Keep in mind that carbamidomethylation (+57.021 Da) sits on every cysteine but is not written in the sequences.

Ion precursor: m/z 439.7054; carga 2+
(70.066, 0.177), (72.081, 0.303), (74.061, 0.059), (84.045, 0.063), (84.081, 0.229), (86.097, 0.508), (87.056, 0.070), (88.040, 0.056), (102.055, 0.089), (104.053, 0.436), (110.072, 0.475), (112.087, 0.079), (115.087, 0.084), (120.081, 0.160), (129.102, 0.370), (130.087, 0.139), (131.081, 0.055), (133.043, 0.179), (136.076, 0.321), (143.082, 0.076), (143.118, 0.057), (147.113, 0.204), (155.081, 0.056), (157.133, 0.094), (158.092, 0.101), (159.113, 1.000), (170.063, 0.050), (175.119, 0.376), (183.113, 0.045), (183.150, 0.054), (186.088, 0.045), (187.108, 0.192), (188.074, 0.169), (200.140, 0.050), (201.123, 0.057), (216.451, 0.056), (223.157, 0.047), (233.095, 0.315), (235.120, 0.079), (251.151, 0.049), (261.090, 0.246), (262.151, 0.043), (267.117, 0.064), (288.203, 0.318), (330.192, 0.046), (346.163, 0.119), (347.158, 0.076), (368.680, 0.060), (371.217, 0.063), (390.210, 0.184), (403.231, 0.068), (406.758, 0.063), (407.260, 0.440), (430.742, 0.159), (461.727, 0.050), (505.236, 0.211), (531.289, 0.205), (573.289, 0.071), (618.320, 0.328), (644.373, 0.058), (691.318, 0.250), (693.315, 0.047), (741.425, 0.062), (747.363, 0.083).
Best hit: MEIDQSR
How sure: very high
Modifications: none
Molecular formula: C34H59N11O14S
Error: -0.1 ppm
Matched intensity: 30%
Bonds covered: 6 of 6
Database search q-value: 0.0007
Protein match: Acyl-CoA dehydrogenase (Esi_0223_0017, D7FRX3)
Protein's organism: Ectocarpus siliculosus
Observed mass: 877.396 Da
Order taken from the database: none
Fragment assignments: 86.097: imm(L/I) | 104.053: imm(M) | 175.119: y1+ | 618.320: y5+ | 233.095: a2+ | 261.090: b2+ | 505.236: y4+ | 390.210: y3+ | 158.092: y1-NH3+ | 102.055: imm(E) | 747.363: y6+ | 112.087: imm(R-NH3) | 84.045: imm(E-H2O) | 88.040: imm(D) | 262.151: y2+

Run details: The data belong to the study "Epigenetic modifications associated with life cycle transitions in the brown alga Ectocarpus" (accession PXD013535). The material is from Ectocarpus siliculosus. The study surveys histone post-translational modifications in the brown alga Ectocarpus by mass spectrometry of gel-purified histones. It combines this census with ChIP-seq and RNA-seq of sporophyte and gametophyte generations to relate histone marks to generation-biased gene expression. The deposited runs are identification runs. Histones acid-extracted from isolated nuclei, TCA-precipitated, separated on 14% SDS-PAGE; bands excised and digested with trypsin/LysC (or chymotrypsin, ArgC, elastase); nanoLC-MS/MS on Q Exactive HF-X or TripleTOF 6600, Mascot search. Sample conditions: strain: Ec32; material: histones from isolated nuclei; extract: acid-extracted histones, SDS-PAGE gel band, protease digest. The proteins were cleaved with trypsin. Acquisition details: instrument Q Exactive HF-X, fragmentation HCD.